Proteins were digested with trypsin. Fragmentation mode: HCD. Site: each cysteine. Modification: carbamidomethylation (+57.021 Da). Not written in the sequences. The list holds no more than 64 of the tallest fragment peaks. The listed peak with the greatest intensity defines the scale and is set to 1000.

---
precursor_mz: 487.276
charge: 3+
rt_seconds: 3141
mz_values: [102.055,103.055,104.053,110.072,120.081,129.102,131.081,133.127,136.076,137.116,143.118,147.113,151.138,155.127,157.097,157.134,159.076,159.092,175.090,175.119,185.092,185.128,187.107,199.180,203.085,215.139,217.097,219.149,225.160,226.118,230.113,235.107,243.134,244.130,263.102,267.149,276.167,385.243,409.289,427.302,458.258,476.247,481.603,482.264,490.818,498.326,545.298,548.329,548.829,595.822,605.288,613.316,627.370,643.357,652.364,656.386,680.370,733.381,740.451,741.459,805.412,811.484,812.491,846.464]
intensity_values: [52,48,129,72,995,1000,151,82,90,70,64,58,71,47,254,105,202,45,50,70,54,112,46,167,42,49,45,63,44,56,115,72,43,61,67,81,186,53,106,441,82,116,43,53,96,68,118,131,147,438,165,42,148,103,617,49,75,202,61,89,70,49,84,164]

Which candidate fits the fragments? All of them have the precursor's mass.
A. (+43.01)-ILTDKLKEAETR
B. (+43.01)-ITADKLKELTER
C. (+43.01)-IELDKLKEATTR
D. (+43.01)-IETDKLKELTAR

A
For the b and y ions, the match counts are 11 for A, 4 for B, 5 for C and 4 for D.

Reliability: firm
Annotation: immonium E 102.055 | a1 129.102 | b1 157.097 | y1 175.119 | int. LT 215.139 | y4-17^2 230.113 | int. DK 244.130 | y2 276.167 | int. LTDK 458.258 | y4 476.247 | precursor-17^3 481.603 | y9^2 545.298 | y10^2 595.822 | y5 605.288 | b11^2 643.357 | y11^2 652.364 | y6 733.381 | y7 846.464